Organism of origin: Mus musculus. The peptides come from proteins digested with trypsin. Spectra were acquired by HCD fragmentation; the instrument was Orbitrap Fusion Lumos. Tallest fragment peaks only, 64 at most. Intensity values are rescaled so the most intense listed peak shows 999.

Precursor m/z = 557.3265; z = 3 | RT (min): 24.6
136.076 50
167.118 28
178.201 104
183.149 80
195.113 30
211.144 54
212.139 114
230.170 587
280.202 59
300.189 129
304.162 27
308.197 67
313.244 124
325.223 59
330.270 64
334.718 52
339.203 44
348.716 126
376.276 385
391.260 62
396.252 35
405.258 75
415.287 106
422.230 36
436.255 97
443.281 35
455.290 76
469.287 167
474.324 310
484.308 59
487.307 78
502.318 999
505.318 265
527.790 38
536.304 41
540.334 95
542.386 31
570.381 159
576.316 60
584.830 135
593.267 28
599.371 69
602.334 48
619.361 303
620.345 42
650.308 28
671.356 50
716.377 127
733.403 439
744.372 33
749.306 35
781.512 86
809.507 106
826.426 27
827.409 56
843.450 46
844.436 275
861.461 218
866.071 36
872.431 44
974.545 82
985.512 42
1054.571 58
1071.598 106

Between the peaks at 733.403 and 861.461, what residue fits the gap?
The observed gap, 128.058, agrees with the residue mass of glutamine (Q), 128.059.

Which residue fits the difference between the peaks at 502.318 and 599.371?
They sit 97.053 apart, and that matches proline (P) (residue mass 97.053).

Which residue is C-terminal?
That is lysine (K).

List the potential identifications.
SGK(+229.16)PPLQNNEK(+229.16) (almost certain, 99%)

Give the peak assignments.
502.318: b3 | 230.170: tag ion | 733.403: y4 | 376.276: y1 | 474.324: a3 | 619.361: y3 | 844.436: y5-NH3 | 505.318: y2 | 861.461: y5 | 469.287: b7++ | 584.830: y8++ | 300.189: b4++ | 716.377: y4-NH3 | 348.716: b5++ | 415.287: internal GK(+229.16) | 809.507: b6 | 1071.598: y7 | 436.255: internal PPLQ | 781.512: a6 | 974.545: y6 | 183.149: internal PL-CO | 487.307: y2-H2O | 405.258: b6++ | 599.371: b4 | 308.197: internal PPL | 576.316: y8-NH3++ | 484.308: b3-H2O | 1054.571: y7-NH3 | 211.144: internal PL | 602.334: y3-NH3 | 843.450: y5-H2O | 339.203: internal PLQ | 536.304: y7++ | 527.790: y7-NH3++ | 422.230: y5-H2O++ | 396.252: b6-H2O++ | 195.113: internal PP | 167.118: internal PP-CO

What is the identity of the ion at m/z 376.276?
m/z 376.276 is assigned as y1, that is, the last residue (K), charge 1+.

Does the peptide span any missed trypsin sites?
None present.